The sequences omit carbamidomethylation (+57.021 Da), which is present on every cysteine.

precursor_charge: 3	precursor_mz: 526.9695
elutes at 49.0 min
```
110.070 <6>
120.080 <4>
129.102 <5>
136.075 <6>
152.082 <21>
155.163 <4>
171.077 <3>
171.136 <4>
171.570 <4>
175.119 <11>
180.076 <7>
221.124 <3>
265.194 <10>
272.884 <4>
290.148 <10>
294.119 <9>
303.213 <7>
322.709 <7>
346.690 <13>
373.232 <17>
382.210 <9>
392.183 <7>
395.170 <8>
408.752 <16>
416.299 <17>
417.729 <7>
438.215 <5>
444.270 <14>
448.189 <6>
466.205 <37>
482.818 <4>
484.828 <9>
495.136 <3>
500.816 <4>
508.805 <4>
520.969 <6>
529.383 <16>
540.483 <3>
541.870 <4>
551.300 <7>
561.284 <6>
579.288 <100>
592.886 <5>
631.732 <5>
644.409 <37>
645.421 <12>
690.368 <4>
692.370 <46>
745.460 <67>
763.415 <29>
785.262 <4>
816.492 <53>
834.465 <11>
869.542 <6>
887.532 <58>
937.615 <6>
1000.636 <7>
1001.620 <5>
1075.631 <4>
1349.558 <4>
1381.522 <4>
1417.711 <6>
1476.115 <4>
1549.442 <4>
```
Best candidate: [Acetyl]-HNTALLAATDLLKR
Match confidence: high, 99%
Elemental formula: C69H119N21O21 | Protein's organism: Homo sapiens | Measured neutral mass: 1577.887 Da
Ions assigned: 175.119 = y1 | 303.213 = y2 | 416.299 = y3 | 529.383 = y4 | 265.194 = y4++ | 644.409 = y5 | 322.709 = y5++ | 745.460 = y6 | 373.232 = y6++ | 816.492 = y7 | 408.752 = y7++ | 887.532 = y8 | 444.270 = y8++ | 500.816 = y9++ | 180.076 = b1 | 294.119 = b2 | 395.170 = b3 | 466.205 = b4 | 579.288 = b5 | 290.148 = b5++ | 692.370 = b6 | 346.690 = b6++ | 763.415 = b7 | 382.210 = b7++ | 417.729 = b8++ | 448.189 = b4-H2O | 561.284 = b5-H2O | 152.082 = a1 | 520.969 = precursor-H2O+++ | 110.070 = imm. H

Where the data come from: Material from Homo sapiens was analysed. Digestion protease: trypsin. Fragmentation by HCD.